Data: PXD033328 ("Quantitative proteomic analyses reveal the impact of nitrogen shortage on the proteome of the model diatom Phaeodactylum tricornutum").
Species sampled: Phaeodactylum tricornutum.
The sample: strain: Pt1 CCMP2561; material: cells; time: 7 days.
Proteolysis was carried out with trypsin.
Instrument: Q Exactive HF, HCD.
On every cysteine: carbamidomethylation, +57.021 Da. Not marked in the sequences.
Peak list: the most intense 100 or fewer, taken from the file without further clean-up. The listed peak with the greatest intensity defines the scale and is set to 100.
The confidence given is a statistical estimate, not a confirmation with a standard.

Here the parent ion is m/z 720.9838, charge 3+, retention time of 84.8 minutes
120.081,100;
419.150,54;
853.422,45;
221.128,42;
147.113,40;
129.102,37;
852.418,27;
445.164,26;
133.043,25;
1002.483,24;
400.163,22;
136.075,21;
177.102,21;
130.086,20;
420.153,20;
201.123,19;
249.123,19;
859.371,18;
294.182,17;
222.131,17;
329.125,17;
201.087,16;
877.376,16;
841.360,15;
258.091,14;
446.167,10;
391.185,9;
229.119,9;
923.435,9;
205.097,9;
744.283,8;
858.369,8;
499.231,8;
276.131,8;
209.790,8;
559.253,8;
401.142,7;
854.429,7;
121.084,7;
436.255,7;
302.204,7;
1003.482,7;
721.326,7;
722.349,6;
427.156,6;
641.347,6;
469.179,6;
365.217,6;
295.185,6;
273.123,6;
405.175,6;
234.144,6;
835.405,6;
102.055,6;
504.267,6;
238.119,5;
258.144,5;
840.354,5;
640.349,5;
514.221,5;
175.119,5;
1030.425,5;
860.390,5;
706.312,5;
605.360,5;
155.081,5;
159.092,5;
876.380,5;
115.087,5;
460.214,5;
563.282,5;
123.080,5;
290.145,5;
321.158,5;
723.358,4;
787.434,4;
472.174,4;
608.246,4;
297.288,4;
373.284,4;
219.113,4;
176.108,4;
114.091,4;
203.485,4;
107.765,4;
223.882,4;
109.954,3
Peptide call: TFTDCFNCLPCAAVIDEK - probable
Molecular formula: C92H141N23O31S3
Calculated monoisotopic mass: 2159.9326 Da
Error: -1.4 ppm
Explained intensity: 38%
Organism: Phaeodactylum tricornutum
Measured neutral mass: 2159.930 Da
Explained peaks: 102.055: imm(E); 120.081: imm(F); 121.084: imm(F)+i; 129.102: y1-H2O; 130.086: y1-NH3; 133.043: imm(C(cam)); 147.113: y1; 221.128: a2; 249.123: b2; 258.144: y2-H2O; 329.125: internal PCA; 391.185: y3; 400.163: internal PCAA; 499.231: internal PCAAV; 504.267: y4; 840.354: y14-NH3²⁺; 1002.483: y9; 1003.482: y9+i